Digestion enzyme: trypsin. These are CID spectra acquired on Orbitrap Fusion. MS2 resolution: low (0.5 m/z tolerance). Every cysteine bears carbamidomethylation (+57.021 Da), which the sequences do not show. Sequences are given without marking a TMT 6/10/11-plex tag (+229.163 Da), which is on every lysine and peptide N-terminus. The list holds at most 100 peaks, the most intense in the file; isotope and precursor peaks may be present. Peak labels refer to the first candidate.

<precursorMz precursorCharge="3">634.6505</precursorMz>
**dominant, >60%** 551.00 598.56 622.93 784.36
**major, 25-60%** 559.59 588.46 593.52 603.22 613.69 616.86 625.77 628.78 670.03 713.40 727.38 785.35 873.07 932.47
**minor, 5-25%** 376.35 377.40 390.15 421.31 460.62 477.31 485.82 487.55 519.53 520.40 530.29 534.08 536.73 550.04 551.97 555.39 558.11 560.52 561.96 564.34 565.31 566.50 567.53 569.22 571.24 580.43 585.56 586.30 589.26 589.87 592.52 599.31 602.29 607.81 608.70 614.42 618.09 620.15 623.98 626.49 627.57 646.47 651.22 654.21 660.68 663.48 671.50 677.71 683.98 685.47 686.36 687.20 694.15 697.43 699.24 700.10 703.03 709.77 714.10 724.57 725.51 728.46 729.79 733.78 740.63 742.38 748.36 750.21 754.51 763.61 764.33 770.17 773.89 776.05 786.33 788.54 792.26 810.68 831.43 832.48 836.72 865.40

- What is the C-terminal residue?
  The residue is arginine (R).

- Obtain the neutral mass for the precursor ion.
  In daltons, 1900.930, from (m/z − 1.00728) × 3.

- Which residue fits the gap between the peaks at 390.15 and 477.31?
  Subtraction gives 87.16, which matches the residue mass of serine (S) (87.03).

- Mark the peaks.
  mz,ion
390.15,y3 +NTR
477.31,y4 +S
564.34,y5 +S
727.38,y6 +Y
784.36,y7 +G
485.82,y8 2+ +W
671.50,b4
831.43,b5 +C
932.47,b6 +T
559.59,b7 2+ +W
588.46,b8 2+ +G
670.03,b9 2+ +Y
713.40,b10 2+ +S
551.00,b7-H2O 2+
728.46,y6 13C
785.35,y7 13C

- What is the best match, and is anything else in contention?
  QSLLCTWGYSSNTR
Confidence in the match: high, 99%
Next best: nothing close

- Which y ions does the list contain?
  y3, y4, y5, y6, y7 and y8.

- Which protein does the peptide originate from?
  F-box only protein 7 (FBXO7, Q9Y3I1), residues 32 to 45.

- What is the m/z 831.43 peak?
  The peak at m/z 831.43 is assigned to b5, which represents the first 5 residues (QSLLC), charge 1+.

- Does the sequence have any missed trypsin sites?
  No, none.